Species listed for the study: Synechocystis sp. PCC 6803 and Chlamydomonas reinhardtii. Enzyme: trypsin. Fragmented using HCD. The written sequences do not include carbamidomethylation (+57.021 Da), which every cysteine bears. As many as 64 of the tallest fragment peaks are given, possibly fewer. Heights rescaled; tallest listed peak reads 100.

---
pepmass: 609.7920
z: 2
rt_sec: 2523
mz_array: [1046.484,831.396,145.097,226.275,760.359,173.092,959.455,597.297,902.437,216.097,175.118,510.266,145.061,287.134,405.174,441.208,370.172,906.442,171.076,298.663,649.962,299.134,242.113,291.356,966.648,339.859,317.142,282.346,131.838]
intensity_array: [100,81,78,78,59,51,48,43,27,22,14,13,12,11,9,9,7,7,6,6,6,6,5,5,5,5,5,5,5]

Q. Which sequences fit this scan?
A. TASGAAYSTSFR, 99%

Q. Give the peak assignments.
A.
175.12 y1
510.27 y4
597.30 y5
760.36 y6
831.40 y7
902.44 y8
959.46 y9
1046.48 y10
173.09 b2
317.14 b4
242.11 b3-H2O
299.13 b4-H2O
370.17 b5-H2O
441.21 b6-H2O
145.10 a2
145.06 internal SG
216.10 internal ASG
287.13 internal ASGA

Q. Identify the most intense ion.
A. Peak at m/z 1046.484, assigned y10: the last 10 residues (SGAAYSTSFR), charge 1+.

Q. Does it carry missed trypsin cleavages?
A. There are none.